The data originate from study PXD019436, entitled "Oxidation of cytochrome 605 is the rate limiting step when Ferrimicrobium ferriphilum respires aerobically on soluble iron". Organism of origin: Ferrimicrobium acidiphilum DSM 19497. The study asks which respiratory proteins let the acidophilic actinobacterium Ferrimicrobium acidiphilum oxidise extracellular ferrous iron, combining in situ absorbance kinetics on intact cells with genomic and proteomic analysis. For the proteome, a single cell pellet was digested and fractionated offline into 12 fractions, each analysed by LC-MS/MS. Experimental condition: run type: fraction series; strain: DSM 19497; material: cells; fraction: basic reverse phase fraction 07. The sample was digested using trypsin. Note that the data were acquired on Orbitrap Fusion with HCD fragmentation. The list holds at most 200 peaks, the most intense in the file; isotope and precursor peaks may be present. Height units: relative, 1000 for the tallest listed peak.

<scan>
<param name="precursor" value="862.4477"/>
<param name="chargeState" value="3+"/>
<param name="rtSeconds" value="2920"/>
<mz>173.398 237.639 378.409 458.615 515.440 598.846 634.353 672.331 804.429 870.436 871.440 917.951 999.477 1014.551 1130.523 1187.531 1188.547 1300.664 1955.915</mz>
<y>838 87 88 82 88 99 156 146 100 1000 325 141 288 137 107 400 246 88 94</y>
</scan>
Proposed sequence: LTTNIFNPLISALGMEPTPSDTPR (confidence 0.90)
PTMs: none
Elemental formula: C114H185N29O37S
Calculated mass: 2584.3207 Da
Bond coverage: 7 of 23
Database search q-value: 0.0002
Source protein: Aminopeptidase (pepN, A0A0D8FXE1)
Protein's organism: Ferrimicrobium acidiphilum
Assignments: 870.436: y8; 1187.531: y11; 871.440: y8 M+1; 999.477: y9; 672.331: y6; 1014.551: b9; 1130.523: y10; 804.429: b7